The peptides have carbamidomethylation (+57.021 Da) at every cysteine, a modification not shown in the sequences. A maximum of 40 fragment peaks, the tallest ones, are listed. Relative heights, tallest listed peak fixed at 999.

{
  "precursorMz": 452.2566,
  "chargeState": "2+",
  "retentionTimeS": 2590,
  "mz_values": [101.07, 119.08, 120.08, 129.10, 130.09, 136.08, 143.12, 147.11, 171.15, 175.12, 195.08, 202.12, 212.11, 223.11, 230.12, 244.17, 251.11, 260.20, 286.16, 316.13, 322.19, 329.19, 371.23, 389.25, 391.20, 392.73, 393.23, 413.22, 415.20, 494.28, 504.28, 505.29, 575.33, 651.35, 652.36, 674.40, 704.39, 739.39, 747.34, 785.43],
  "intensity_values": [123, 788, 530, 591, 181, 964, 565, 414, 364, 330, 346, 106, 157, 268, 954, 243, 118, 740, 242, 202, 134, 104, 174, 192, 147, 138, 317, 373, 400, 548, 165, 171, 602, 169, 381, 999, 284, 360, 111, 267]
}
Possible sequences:
- TQVWEIK, probability 99%
Modified residues: none | Elemental formula: C42H66N10O12 | Theoretical neutral mass: 902.4862 Da | Precursor error: +13.8 ppm | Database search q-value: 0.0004 | Measured neutral mass: 902.499 Da | Order taken from the database: T1-Q2
Marked peaks:
- 147.11: y1
- 260.20: y2
- 389.25: y3
- 575.33: y4
- 674.40: y5
- 230.12: b2
- 329.19: b3
- 129.10: y1-18
- 130.09: y1-17
- 371.23: y3-18
- 785.43: y6-17
- 392.73: y6-18^2
- 212.11: b2-18
- 739.39: b6-18
- 202.12: a2
- 415.20: internal VWE
- 101.07: immonium Q

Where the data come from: Cleaved with trypsin. Acquisition: HCD on Q Exactive HF-X.